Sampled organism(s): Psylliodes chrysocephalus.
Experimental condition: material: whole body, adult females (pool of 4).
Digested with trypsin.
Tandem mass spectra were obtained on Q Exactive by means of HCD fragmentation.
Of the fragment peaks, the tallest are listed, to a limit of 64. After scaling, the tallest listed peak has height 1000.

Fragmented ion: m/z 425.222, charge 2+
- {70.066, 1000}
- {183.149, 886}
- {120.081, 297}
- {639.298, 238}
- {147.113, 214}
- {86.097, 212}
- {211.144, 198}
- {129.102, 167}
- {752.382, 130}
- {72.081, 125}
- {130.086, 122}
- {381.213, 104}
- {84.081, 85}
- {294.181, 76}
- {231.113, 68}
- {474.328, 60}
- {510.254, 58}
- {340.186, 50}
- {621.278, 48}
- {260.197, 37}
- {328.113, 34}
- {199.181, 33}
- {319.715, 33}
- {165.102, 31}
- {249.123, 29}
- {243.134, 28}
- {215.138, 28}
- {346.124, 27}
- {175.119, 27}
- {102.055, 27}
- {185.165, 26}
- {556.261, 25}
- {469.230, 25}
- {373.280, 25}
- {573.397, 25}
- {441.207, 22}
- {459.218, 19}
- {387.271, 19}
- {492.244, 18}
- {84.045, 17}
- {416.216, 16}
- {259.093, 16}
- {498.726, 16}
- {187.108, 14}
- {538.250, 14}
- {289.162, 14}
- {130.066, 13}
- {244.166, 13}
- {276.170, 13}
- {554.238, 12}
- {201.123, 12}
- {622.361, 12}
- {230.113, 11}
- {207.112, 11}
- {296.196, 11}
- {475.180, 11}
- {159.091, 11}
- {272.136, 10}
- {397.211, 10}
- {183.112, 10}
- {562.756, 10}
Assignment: PIEESFK
Reliability: 0.99
Monoisotopic mass: 848.4280 Da; Backbone bonds with an ion: 6 of 6; Protein match: Serpin domain-containing protein (PSYICH_LOCUS5996, A0A9P0CN97); Residues: 122-128; Measured neutral mass: 848.429 Da; Termini: one end was not made by the enzyme; Order taken from the database: none
Peaks accounted for:
- 70.066: immonium P
- 84.045: immonium E-18
- 84.081: immonium K-17
- 86.097: immonium L/I
- 102.055: immonium E
- 120.081: immonium F
- 129.102: y1-18
- 130.086: y1-17
- 147.113: y1
- 183.149: a2
- 211.144: b2
- 215.138: int IE-28
- 243.134: int IE
- 259.093: int EE
- 276.170: y2-18
- 294.181: y2
- 328.113: int EES-18
- 340.186: b3
- 346.124: int EES
- 381.213: y3
- 416.216: precursor-18^2+
- 469.230: b4
- 492.244: y4-18
- 510.254: y4
- 538.250: b5-18
- 556.261: b5
- 639.298: y5
- 752.382: y6